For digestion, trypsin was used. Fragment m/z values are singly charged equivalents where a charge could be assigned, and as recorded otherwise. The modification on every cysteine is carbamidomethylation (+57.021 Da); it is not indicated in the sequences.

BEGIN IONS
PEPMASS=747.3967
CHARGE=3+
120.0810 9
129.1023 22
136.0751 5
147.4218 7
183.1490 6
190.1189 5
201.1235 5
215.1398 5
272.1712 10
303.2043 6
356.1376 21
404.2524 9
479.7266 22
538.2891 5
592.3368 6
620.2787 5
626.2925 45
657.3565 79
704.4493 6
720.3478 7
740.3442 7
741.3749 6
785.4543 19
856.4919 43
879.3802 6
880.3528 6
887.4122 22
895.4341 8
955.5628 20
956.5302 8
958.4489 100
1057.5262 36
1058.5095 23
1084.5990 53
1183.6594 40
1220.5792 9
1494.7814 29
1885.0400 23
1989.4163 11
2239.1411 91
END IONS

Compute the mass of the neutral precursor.
Neutral mass: 2239.168 Da; formula: (m/z − 1.00728) × 3.

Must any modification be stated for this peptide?
Yes, this peptide has oxidation on M1.

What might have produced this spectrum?
- M(+15.99)AHPISSFAVVEVAKPNIGEK, confident

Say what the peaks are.
657.3565 = y6, 785.4543 = y7, 856.4919 = y8, 955.5628 = y9, 1084.5990 = y10, 1183.6594 = y11, 592.3368 = y11^2+, 1885.0400 = y18, 356.1376 = b3, 740.3442 = b7, 887.4122 = b8, 958.4489 = b9, 479.7266 = b9^2+, 1057.5262 = b10, 129.1023 = y1-18, 201.1235 = internal IS, 120.0810 = imm(F)

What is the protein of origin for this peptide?
RNA helicase aquarius (LOC113498637, A0A7E5W2M8, Trichoplusia ni), residues 221 to 241.

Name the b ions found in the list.
b3, b7, b8, b9 and b10.